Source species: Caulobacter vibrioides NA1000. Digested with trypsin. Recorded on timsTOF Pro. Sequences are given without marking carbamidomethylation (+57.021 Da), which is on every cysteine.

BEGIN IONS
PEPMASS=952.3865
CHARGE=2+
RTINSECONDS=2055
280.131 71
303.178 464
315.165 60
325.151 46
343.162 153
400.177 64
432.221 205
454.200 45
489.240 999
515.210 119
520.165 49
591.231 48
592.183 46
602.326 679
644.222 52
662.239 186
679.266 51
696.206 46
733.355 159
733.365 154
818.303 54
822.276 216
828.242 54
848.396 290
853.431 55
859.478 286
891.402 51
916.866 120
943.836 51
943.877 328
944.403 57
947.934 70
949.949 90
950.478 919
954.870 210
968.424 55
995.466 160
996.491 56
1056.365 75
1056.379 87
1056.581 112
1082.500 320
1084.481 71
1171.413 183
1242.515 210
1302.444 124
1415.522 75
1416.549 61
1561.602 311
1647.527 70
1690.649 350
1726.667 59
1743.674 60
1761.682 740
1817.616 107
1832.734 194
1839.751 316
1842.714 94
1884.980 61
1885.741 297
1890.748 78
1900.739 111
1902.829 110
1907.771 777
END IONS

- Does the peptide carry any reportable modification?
  Yes, record oxidation on M7.

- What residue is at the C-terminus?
  R (arginine).

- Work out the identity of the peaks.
  303.178: y3, 432.221: y4, 489.240: y5, 602.326: y6, 733.365: y7, 848.396: y8, 995.466: y9, 1082.500: y10, 1242.515: y11, 1561.602: y14, 1690.649: y15, 1761.682: y16, 1832.734: y17, 916.866: y17++, 343.162: b4, 400.177: b5, 515.210: b6, 662.239: b7, 822.276: b8, 1056.379: b10, 1171.413: b11, 1302.444: b12, 1415.522: b13, 1743.674: y16-H2O, 325.151: b4-H2O, 315.165: a4, 943.877: precursor-NH3++

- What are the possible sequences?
  AAAEGDM(ox)CSFDMLGEGAR
Confidence in the match: secure

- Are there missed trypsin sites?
  None present.

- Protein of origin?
  Bifunctional protein PutA (putA, A0A0H3C5Q1), residues 183 to 200.